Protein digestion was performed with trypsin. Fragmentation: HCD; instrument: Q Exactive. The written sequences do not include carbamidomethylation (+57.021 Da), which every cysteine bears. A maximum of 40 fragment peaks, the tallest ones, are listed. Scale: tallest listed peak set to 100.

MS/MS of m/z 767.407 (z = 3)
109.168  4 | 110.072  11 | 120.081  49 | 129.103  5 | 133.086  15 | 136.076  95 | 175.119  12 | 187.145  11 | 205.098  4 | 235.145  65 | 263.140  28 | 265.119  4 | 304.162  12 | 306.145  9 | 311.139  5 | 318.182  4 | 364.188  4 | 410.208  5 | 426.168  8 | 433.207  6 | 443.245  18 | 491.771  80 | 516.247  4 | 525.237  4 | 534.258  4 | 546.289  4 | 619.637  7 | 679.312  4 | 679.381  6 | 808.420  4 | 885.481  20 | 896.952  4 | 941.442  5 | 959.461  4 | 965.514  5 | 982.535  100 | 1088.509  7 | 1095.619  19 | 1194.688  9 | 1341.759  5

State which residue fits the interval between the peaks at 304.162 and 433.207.
The distance between the peaks is 129.045, which fits the residue mass of glutamate (E), 129.043.

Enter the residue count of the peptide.
18 residues.

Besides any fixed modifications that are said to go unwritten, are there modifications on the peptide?
Modified: yes (a diglycine remnant of ubiquitin on K14).

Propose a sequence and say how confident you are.
#1 VYTGFLDYFVLPPK[+114.0429]IEER [firm]

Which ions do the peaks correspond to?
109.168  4 [n/a] | 110.072  11 [n/a] | 120.081  49 [imm F] | 129.103  5 [n/a] | 133.086  15 [n/a] | 136.076  95 [imm Y] | 175.119  12 [y1] | 187.145  11 [n/a] | 205.098  4 [int GF] | 235.145  65 [a2] | 263.140  28 [b2] | 265.119  4 [int YT] | 304.162  12 [y2] | 306.145  9 [int TGF] | 311.139  5 [int YF] | 318.182  4 [int GFL] | 364.188  4 [b3] | 410.208  5 [int YFV] | 426.168  8 [int DYF] | 433.207  6 [y3] | 443.245  18 [y6(2+)] | 491.771  80 [y7(2+)] | 516.247  4 [n/a] | 525.237  4 [int DYFV] | 534.258  4 [n/a] | 546.289  4 [y4] | 619.637  7 [n/a] | 679.312  4 [n/a] | 679.381  6 [int PPK[+114.0429]IE] | 808.420  4 [int PPK[+114.0429]IEE] | 885.481  20 [y6] | 896.952  4 [n/a] | 941.442  5 [b8-H2O] | 959.461  4 [b8] | 965.514  5 [y7-NH3] | 982.535  100 [y7] | 1088.509  7 [b9-H2O] | 1095.619  19 [y8] | 1194.688  9 [y9] | 1341.759  5 [y10]

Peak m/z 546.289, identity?
At m/z 546.289 the ion is y4, which denotes the last 4 residues (IEER), charge 1+.

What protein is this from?
Transmembrane protein 131 (TMEM131, Q92545), residues 533 to 550.

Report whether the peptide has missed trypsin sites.
None.

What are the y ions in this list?
y1, y2, y3, y4, y6, y7, y8, y9 and y10.